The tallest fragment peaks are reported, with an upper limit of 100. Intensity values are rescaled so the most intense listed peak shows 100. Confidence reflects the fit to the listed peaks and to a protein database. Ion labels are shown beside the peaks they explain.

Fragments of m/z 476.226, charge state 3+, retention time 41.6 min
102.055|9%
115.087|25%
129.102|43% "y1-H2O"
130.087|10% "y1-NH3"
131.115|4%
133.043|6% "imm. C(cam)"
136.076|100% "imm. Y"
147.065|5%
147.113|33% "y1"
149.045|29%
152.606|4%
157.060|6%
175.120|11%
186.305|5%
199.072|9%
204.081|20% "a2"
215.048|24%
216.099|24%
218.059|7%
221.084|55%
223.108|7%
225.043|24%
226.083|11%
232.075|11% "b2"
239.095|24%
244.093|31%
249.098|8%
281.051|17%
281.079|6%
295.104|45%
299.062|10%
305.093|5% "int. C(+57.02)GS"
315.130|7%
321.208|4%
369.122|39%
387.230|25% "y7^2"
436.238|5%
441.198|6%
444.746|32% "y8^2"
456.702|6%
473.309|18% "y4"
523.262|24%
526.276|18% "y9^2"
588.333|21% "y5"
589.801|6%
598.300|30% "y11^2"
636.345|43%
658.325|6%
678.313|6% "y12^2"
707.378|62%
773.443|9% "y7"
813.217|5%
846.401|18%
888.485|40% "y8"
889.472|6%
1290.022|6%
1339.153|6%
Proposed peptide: AC(+57.02)GSYN(+0.98)GKDINVK
Reliability: secure
PTMs: carbamidomethylation on C2 and deamidation on N6 | Chemical formula: C59H95N17O22S | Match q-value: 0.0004 | Protein's organism: Bacillus subtilis | Measured neutral mass: 1425.656 Da

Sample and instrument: The study covers Escherichia coli and Bacillus subtilis subsp. subtilis 6051-HGW. Sample conditions: strain: ATCC 6051; material: cells; medium: Bacillus minimal medium with glucose; treatment: glucose-2-13C labeling; dose: 0% 13C2 glucose (natural abundance). The peptides come from proteins digested with trypsin. Instrument used: Q Exactive Plus. Fragmentation used: HCD.